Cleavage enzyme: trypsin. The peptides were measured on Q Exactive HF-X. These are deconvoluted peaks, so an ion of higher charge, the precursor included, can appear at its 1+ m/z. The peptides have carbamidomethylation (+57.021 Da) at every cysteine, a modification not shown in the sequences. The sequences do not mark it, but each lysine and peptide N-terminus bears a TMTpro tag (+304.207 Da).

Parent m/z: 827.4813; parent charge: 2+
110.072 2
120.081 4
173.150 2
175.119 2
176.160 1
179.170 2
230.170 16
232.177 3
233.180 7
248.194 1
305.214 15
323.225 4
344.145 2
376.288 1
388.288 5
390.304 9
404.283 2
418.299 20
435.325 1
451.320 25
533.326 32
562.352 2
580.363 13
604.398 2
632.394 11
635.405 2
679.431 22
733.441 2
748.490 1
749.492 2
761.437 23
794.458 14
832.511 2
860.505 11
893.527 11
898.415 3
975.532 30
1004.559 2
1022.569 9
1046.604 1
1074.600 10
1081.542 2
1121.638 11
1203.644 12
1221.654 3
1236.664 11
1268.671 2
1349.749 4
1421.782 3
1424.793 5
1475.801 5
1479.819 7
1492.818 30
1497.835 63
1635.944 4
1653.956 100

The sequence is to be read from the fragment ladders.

For precursor m/z 827.4813 and charge 2+: neutral mass 1652.948 Da.

Stepping through the y ions from the C-terminus, beginning from water plus a proton (19.018):
y1 451.320: +432.302 = K(+304.21)
y2 580.363: +129.043 = E
y3 679.431: +99.068 = V
y4 794.458: +115.027 = D
y5 893.527: +99.069 = V
y6 1022.569: +129.042 = E
y7 1121.638: +99.069 = V
y8 1236.664: +115.026 = D
Gap between the last y ion and the whole peptide (MH+): 417.29 = L/I with the terminal +304.21

Start at 1.007 (a proton) and follow the b series from the N-terminus:
b1 418.299: +417.292 = L/I with the terminal +304.21
b2 533.326: +115.027 = D
b3 632.394: +99.068 = V
b4 761.437: +129.043 = E
b5 860.505: +99.068 = V
b6 975.532: +115.027 = D
b7 1074.600: +99.068 = V
b8 1203.644: +129.044 = E
Subtract the last b ion from the whole peptide (MH+, less water): 432.30 = K(+304.21)

Peptide match IDVEVDVEK; calc. mass 1652.948 Da. Telling L from I takes more than these masses.

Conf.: 99%
Identified fragments: precursor = 1653.956, b2 = 533.326, b6 = 975.532, y1 = 451.320, b4 = 761.437, y3 = 679.431, b1 = 418.299, whole tag = 305.214, y4 = 794.458, y2 = 580.363, b8 = 1203.644, b5 = 860.505, y7 = 1121.638, y8 = 1236.664, b3 = 632.394, y5 = 893.527, b7 = 1074.600, a1 = 390.304, y6 = 1022.569, a4 = 733.441, a3 = 604.398, y2-H2O = 562.352, a5 = 832.511, y6-H2O = 1004.559, DVE internal = 344.145, a7 = 1046.604